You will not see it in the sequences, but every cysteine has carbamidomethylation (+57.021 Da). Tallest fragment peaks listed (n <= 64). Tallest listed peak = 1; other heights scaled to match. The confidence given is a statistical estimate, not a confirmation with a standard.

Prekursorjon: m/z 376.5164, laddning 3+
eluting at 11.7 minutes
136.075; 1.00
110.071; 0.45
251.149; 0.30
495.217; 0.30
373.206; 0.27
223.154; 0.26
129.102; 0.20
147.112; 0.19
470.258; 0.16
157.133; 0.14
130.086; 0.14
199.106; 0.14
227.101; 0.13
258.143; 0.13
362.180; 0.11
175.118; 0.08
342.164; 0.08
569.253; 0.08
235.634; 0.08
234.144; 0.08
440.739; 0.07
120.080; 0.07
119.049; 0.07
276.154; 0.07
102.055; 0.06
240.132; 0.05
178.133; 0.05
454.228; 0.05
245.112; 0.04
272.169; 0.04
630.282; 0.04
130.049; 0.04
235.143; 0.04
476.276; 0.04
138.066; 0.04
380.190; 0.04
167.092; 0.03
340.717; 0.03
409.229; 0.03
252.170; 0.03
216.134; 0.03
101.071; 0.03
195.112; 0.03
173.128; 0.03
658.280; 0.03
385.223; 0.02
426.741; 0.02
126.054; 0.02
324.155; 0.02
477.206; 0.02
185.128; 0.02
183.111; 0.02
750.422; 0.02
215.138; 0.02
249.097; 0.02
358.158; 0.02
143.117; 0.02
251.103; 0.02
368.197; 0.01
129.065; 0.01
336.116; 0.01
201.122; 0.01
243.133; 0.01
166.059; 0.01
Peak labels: 147.112 y1 | 276.154 y2 | 373.206 y3 | 470.258 y4 | 235.634 y4²⁺ | 251.149 b2 | 380.190 b3 | 495.217 b4 | 658.280 b5 | 129.102 y1-H2O | 130.086 y1-NH3 | 258.143 y2-H2O | 362.180 b3-H2O | 477.206 b4-H2O | 223.154 a2 | 630.282 a5 | 195.112 internal PP | 199.106 internal PE-CO | 215.138 internal LE-CO | 227.101 internal PE | 243.133 internal LE | 324.155 internal PPE | 358.158 internal LED | 102.055 Imm-E | 110.071 Imm-H | 136.075 Imm-Y
Candidate: HLEDYPPEK
Assignment confidence: confident, 99%
Next best: none close
Chemical formula: C51H74N12O17; Theoretical neutral mass: 1126.5295 Da; Precursor error: -1.9 ppm; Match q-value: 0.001; Protein: NACHT, LRR and PYD domains-containing protein 3 (Nlrp3, Q8R4B8); Taxon: Mus musculus; Cleavage: one end was not made by the enzyme; Order taken from the database: H1-L2

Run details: Derived from Mus musculus. Peptides were generated by digestion with trypsin. How were the spectra acquired? On Q Exactive HF, using HCD.